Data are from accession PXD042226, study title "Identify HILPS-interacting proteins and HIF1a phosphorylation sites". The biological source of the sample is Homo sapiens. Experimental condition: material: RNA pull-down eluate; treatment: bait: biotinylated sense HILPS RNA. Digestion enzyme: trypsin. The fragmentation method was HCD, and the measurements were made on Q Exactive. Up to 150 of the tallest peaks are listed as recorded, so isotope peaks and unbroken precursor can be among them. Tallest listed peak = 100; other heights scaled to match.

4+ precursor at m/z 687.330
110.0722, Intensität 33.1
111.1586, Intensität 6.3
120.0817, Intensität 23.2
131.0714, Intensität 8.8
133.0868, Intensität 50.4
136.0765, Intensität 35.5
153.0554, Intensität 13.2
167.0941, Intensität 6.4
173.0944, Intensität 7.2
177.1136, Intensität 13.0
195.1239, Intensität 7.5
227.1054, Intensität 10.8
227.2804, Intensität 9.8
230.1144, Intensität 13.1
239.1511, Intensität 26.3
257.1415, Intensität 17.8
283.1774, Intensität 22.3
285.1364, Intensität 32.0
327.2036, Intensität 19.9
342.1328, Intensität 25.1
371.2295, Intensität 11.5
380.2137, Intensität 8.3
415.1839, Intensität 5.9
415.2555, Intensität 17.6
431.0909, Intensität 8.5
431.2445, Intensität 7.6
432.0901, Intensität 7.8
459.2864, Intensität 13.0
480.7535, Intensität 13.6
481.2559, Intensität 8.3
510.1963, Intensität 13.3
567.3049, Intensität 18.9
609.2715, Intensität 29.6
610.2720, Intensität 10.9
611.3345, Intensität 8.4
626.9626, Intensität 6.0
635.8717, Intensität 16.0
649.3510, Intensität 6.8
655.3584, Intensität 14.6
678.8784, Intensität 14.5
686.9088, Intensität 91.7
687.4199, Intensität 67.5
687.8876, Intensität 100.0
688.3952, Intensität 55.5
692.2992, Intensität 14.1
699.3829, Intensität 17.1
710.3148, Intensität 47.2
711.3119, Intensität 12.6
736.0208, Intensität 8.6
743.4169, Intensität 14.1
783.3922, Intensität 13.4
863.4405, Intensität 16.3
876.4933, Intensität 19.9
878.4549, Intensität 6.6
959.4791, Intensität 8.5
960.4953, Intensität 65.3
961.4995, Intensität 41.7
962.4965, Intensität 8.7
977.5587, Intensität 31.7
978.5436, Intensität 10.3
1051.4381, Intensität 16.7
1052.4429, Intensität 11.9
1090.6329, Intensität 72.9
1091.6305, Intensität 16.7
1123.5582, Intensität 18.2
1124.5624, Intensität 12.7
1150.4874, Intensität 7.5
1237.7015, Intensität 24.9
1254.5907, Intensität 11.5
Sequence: (cam)-HGEEVTPEDVLSAAMYPDVFAHFK
Probability correct: 0.15
Next best: H(cam)GEEVTPEDVLSAAMYPDVFAHFK (0.10); HGE(cam)EVTPEDVLSAAMYPDVFAHFK (0.05); HGEE(cam)VTPEDVLSAAMYPDVFAHFK (0.05)
Fragment annotation (top candidate): {"110.0722": "immonium H", "120.0817": "immonium F", "136.0765": "immonium Y", "167.0941": "a1", "230.1144": "internal-SAA", "342.1328": "internal-PED", "371.2295": "internal-VLSA", "415.1839": "internal-GEEV", "431.2445": "y3", "480.7535": "y8^2", "481.2559": "y8^2 M+1", "510.1963": "b4", "609.2715": "b5", "610.2720": "b5 M+1", "649.3510": "y5", "692.2992": "b6-H2O", "710.3148": "b6", "711.3119": "b6 M+1", "863.4405": "y7", "960.4953": "y8", "961.4995": "y8 M+1", "962.4965": "y8 M+2", "1051.4381": "b9", "1052.4429": "b9 M+1", "1123.5582": "y9", "1124.5624": "y9 M+1", "1150.4874": "b10", "1254.5907": "y10"}